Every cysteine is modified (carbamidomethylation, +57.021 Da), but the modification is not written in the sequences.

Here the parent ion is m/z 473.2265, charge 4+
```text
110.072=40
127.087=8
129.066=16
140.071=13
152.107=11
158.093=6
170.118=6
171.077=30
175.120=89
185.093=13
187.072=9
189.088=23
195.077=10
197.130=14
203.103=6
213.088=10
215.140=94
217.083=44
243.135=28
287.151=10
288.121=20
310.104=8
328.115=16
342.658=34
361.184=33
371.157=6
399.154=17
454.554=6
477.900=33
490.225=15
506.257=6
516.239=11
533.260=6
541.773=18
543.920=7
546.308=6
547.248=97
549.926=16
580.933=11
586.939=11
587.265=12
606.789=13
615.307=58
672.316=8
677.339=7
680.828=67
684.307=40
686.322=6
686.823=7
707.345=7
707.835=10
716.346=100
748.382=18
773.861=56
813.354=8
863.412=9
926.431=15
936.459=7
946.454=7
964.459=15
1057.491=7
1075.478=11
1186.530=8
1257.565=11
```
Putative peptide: LETDAMFRLEHGEADR (confidence 99%)
Theoretical neutral mass: 1888.8738 Da | Mass error: +1.7 ppm | Bond coverage: 13 of 15 | Protein: Probable splicing factor YJU2B (YJU2B, P13994) | Position in protein: 141-156 | Species: Homo sapiens | Stretches of unproven order: L1-E2, A14-D15
Fragment matches: {"175.120": "y1", "361.184": "y3", "490.225": "y4", "547.248": "y5", "684.307": "y6", "342.658": "y6(2+)", "813.354": "y7", "926.431": "y8", "541.773": "y9(2+)", "615.307": "y10(2+)", "680.828": "y11(2+)", "716.346": "y12(2+)", "477.900": "y12(3+)", "773.861": "y13(2+)", "516.239": "y13(3+)", "549.926": "y14(3+)", "243.135": "b2", "964.459": "b8", "158.093": "y1-NH3", "533.260": "y9-NH3(2+)", "606.789": "y10-NH3(2+)", "707.345": "y12-H2O(2+)", "707.835": "y12-NH3(2+)", "946.454": "b8-H2O", "215.140": "a2", "936.459": "a8", "187.072": "internal DA", "189.088": "internal TD-CO", "217.083": "internal TD", "288.121": "internal TDA", "506.257": "internal AMFR", "546.308": "internal FRLE", "110.072": "imm. H"}

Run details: Organism of origin: Homo sapiens. The digestion used trypsin. Fragmentation used: HCD.